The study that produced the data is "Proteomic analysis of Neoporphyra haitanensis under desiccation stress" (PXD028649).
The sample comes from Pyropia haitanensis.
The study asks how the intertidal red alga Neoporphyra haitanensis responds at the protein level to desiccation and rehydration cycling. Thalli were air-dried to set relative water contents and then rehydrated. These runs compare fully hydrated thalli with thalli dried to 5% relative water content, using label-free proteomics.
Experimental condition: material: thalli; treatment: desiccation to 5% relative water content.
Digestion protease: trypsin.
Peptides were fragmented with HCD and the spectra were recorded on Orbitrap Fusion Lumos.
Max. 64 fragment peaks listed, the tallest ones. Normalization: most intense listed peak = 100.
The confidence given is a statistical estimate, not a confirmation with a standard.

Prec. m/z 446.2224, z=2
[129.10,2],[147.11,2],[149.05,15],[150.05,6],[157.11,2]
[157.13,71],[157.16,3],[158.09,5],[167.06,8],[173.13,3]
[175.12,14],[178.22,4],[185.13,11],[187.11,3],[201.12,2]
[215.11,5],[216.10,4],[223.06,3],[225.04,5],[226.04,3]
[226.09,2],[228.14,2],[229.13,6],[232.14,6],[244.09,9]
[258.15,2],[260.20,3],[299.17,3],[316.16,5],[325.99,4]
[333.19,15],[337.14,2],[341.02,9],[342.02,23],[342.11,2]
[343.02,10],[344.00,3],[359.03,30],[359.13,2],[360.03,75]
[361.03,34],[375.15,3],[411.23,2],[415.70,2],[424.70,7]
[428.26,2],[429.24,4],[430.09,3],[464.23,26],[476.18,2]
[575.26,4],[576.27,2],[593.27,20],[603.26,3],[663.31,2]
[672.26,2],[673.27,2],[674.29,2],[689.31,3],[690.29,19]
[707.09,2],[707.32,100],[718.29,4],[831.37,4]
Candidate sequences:
  AINEMTGR - 0.99
Chemical formula: C35H62N12O13S
Calculated monoisotopic mass: 890.4280 Da
Mass error: +2.5 ppm
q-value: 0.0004
Source protein: Uncharacterized protein (I4F81_004293, A0ACC3BUY1)
Location: 249-256
Order not fixed by the main ion series: A1-I2
Fragment ions:
157.11,y1-H2O
157.13,a2
158.09,y1-NH3
175.12,y1
185.13,b2
216.10,internal-NE-CO
228.14,internal-IN
232.14,y2
244.09,internal-NE
299.17,b3
316.16,y3-NH3
333.19,y3
464.23,y4
476.18,internal-NEMT
575.26,y5-H2O
593.27,y5
689.31,y6-H2O
690.29,y6-NH3
707.32,y6